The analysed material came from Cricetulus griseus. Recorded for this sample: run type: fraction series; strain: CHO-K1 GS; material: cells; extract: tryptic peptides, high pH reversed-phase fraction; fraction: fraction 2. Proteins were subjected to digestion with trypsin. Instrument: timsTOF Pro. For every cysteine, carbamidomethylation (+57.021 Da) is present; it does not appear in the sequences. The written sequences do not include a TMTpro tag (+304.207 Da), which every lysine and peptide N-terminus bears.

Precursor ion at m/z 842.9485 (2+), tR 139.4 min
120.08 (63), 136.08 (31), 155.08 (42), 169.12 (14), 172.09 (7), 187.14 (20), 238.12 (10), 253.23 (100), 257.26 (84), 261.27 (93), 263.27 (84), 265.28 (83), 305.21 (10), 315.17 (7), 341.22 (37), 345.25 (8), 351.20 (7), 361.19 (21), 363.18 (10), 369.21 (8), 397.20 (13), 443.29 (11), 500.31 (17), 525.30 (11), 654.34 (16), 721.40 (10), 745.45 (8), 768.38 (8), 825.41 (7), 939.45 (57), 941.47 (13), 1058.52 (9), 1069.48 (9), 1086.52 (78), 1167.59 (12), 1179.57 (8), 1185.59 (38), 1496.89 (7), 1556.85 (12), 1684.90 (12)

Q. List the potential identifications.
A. GYENGNFVGPTII
Est. probability: 99%

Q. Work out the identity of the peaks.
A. imm(F) at 120.08, imm(Y) at 136.08, whole tag at 305.21, internal GPTI at 369.21, y4 at 443.29, y5 at 500.31, b2 at 525.30, b3 at 654.34, b4 at 768.38, b5 at 825.41, b6 at 939.45, a7 at 1058.52, b7-NH3 at 1069.48, b7 at 1086.52, b8-H2O at 1167.59, b8 at 1185.59

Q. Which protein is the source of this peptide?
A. Methylmalonate-semialdehyde/malonate-semialdehyde dehydrogenase [acylating], mitochondrial (Aldh6a1, A0A8C2N1P2), residues 393 to 405; the same sequence is also encoded elsewhere (other genes: 1).

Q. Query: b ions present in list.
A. b2, b3, b4, b5, b6, b7 and b8.

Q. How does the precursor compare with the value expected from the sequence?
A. From the calculated m/z, 842.9469, an error of +1.9 ppm follows.

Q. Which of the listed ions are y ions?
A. y4 and y5.